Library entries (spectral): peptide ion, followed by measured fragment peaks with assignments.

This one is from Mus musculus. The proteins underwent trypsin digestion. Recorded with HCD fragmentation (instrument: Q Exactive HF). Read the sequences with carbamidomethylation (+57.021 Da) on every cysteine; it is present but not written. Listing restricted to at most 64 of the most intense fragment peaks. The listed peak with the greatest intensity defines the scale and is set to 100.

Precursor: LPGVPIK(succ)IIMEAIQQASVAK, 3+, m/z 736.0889
140.143 | 100
184.096 | 78
918.564 | 57 b8
403.243 | 54 b7^2
218.149 | 51 y2
731.403 | 50 y7
805.481 | 46 b7
261.090 | 45 int(ME)
147.112 | 44 y1
104.053 | 42 immonium M
594.397 | 38
439.256 | 36 int(PIK(succ))
475.288 | 34 y5
603.346 | 34 y6
844.488 | 34 y8
552.339 | 31 int(PIK(succ)I)
1031.647 | 31 b9
714.378 | 30 y7-NH3
129.102 | 30 y1-H2O
367.234 | 26 b4
665.422 | 26 int(PIK(succ)II)
915.524 | 26 y9
459.785 | 23 b8^2
332.127 | 22 int(MEA)
130.086 | 22 y1-NH3
1044.565 | 21 y10
339.238 | 20 a4
516.327 | 20 b9^2
242.150 | 19 int(IQ)
1175.606 | 18 y11
102.055 | 18 immonium E
317.217 | 17 y3
101.071 | 17 immonium Q
254.149 | 16 int(PGV)
215.102 | 16
257.125 | 16 int(QQ)
586.321 | 14 y6-NH3
187.107 | 13 int(SV)
157.133 | 12
169.133 | 12 int(VP-CO)
217.137 | 12 int(IM-CO)
240.097 | 12
120.081 | 12
228.171 | 11
233.094 | 11 int(ME-CO)
183.149 | 11 a2
268.166 | 11 b3
692.400 | 11 int(PGVPIK(succ))
199.180 | 10
357.201 | 10 y7-H2O^2
245.132 | 10 int(IM)
374.173 | 10 int(IME)
577.367 | 10 b6
380.154 | 9
311.134 | 9
713.393 | 9 y7-H2O
479.226 | 9
201.123 | 9 y2-NH3
197.128 | 9 int(VP)
342.203 | 9 int(IK(succ))
211.143 | 9 b2
201.087 | 8 int(EA)
155.081 | 8 int(PG)
328.188 | 8
Certainty: near certain, 98%

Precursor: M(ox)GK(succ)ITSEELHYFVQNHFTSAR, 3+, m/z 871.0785
120.081 | 100 immonium F
319.140 | 99
244.165 | 59
172.071 | 38
433.175 | 36 b3
184.097 | 34
110.071 | 18 immonium H
129.102 | 18
530.293 | 17
369.176 | 15 b3-CH4SO
788.365 | 15
315.203 | 15
136.076 | 15 immonium Y
144.077 | 13
101.071 | 13 immonium Q
759.364 | 12
1033.491 | 12 y17^2
226.155 | 12
302.112 | 11
301.129 | 10
693.354 | 10
147.112 | 10
1385.701 | 10
743.394 | 9
749.896 | 9
260.103 | 9
1206.595 | 9 y10
291.145 | 8
974.455 | 8 y16-NH3^2
984.531 | 8
1090.034 | 8 y18^2
175.119 | 7 y1
1369.677 | 7 y11
960.466 | 7 y8
201.124 | 7
983.470 | 7
233.164 | 7
1000.541 | 7
1059.534 | 6 y9
832.401 | 6 y7
242.149 | 6
856.440 | 6
975.487 | 6
415.155 | 6
753.866 | 6 y12^2
274.119 | 6
854.434 | 6
216.098 | 6
935.488 | 6
728.368 | 6
432.224 | 6
1056.540 | 6
581.303 | 5 y5
718.365 | 5 y6
313.151 | 5
1498.783 | 5
341.145 | 5
1200.625 | 5
232.140 | 5
304.095 | 5
1199.631 | 5
697.316 | 5
1121.536 | 5
685.335 | 5 y11^2
Certainty: near certain, 99%

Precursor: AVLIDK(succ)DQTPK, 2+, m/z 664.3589
217.136 | 100
136.076 | 39
172.115 | 31
245.132 | 28
104.053 | 15
848.437 | 15
143.118 | 14 a2
171.112 | 14 b2
216.756 | 13
207.112 | 13
1082.542 | 12
919.471 | 12
184.096 | 11
147.112 | 9 y1
284.197 | 9 b3
235.107 | 7
199.180 | 7
931.435 | 5 y7
331.232 | 5
244.165 | 5 y2
446.260 | 5
408.194 | 5
761.404 | 5
129.102 | 4 y1-H2O
431.177 | 4
130.086 | 4 y1-NH3
249.159 | 3
1044.510 | 3 y8
110.071 | 3
239.175 | 3
344.144 | 3
589.248 | 2
674.366 | 2
277.153 | 2
518.210 | 2
385.172 | 2
553.225 | 2
588.295 | 2 y5
304.663 | 2
571.231 | 2
816.405 | 2 y6
304.701 | 2
219.131 | 2
473.273 | 2 y4
642.270 | 2
345.214 | 2 y3
502.213 | 2
1157.617 | 2 y9
982.517 | 2
823.347 | 2
748.414 | 2
403.184 | 1
413.170 | 1
773.375 | 1
143.107 | 1
500.198 | 1
298.139 | 1
322.141 | 1
422.696 | 1
615.290 | 1
531.954 | 1
133.086 | 1
260.194 | 1
415.183 | 1
Certainty: near certain, 99%